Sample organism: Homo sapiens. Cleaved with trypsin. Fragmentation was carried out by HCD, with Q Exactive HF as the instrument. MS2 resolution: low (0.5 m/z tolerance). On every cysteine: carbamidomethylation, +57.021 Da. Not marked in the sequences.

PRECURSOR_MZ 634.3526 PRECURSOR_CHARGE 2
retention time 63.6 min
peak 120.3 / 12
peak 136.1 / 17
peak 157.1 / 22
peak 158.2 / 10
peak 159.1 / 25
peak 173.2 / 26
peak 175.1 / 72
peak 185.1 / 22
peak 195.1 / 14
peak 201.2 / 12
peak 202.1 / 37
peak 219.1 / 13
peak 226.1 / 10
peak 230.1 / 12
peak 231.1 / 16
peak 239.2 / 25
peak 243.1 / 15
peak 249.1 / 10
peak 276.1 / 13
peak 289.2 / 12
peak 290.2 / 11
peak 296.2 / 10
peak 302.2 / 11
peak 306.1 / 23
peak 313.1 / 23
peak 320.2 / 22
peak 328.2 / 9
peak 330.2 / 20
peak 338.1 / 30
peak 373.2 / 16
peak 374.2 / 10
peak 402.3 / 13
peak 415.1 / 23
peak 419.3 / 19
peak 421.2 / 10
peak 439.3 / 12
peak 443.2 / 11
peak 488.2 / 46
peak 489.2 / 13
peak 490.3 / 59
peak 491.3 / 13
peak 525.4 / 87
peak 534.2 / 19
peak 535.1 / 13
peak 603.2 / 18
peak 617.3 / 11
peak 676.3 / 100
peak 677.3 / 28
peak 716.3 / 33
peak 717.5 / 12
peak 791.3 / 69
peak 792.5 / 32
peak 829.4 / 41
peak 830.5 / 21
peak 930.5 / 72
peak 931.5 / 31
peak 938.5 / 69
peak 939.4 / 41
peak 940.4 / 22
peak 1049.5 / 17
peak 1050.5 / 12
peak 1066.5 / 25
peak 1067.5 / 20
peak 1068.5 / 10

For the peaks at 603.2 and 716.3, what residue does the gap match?
Spacing 113.1 -> leucine or isoleucine (L/I), residue mass 113.1.

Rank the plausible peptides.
{"SIHTLLDALER": "99%"}

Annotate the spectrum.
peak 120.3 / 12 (unknown)
peak 136.1 / 17 (unknown)
peak 157.1 / 22 (y1-H2O)
peak 158.2 / 10 (unknown)
peak 159.1 / 25 (unknown)
peak 173.2 / 26 (a2)
peak 175.1 / 72 (y1)
peak 185.1 / 22 (unknown)
peak 195.1 / 14 (unknown)
peak 201.2 / 12 (b2)
peak 202.1 / 37 (unknown)
peak 219.1 / 13 (unknown)
peak 226.1 / 10 (unknown)
peak 230.1 / 12 (unknown)
peak 231.1 / 16 (unknown)
peak 239.2 / 25 (unknown)
peak 243.1 / 15 (unknown)
peak 249.1 / 10 (unknown)
peak 276.1 / 13 (unknown)
peak 289.2 / 12 (unknown)
peak 290.2 / 11 (unknown)
peak 296.2 / 10 (unknown)
peak 302.2 / 11 (y5++)
peak 306.1 / 23 (unknown)
peak 313.1 / 23 (unknown)
peak 320.2 / 22 (b3-H2O)
peak 328.2 / 9 (unknown)
peak 330.2 / 20 (unknown)
peak 338.1 / 30 (b3)
peak 373.2 / 16 (unknown)
peak 374.2 / 10 (unknown)
peak 402.3 / 13 (unknown)
peak 415.1 / 23 (unknown)
peak 419.3 / 19 (unknown)
peak 421.2 / 10 (b4-H2O)
peak 439.3 / 12 (b4)
peak 443.2 / 11 (unknown)
peak 488.2 / 46 (y4)
peak 489.2 / 13 (y4 isotope)
peak 490.3 / 59 (unknown)
peak 491.3 / 13 (unknown)
peak 525.4 / 87 (unknown)
peak 534.2 / 19 (b5-H2O or y9++)
peak 535.1 / 13 (unknown)
peak 603.2 / 18 (y5)
peak 617.3 / 11 (unknown)
peak 676.3 / 100 (unknown)
peak 677.3 / 28 (unknown)
peak 716.3 / 33 (y6)
peak 717.5 / 12 (y6 isotope)
peak 791.3 / 69 (unknown)
peak 792.5 / 32 (unknown)
peak 829.4 / 41 (y7)
peak 830.5 / 21 (y7 isotope)
peak 930.5 / 72 (y8)
peak 931.5 / 31 (y8 isotope)
peak 938.5 / 69 (unknown)
peak 939.4 / 41 (unknown)
peak 940.4 / 22 (unknown)
peak 1049.5 / 17 (unknown)
peak 1050.5 / 12 (unknown)
peak 1066.5 / 25 (unknown)
peak 1067.5 / 20 (unknown)
peak 1068.5 / 10 (unknown)

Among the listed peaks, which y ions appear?
y1, y4, y5, y6, y7 and y8.

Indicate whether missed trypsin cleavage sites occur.
No, none.

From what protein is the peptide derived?
Tumor necrosis factor receptor superfamily member 10A (TNFRSF10A, O00220), residues 424 to 434.

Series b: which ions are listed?
b2, b3 and b4.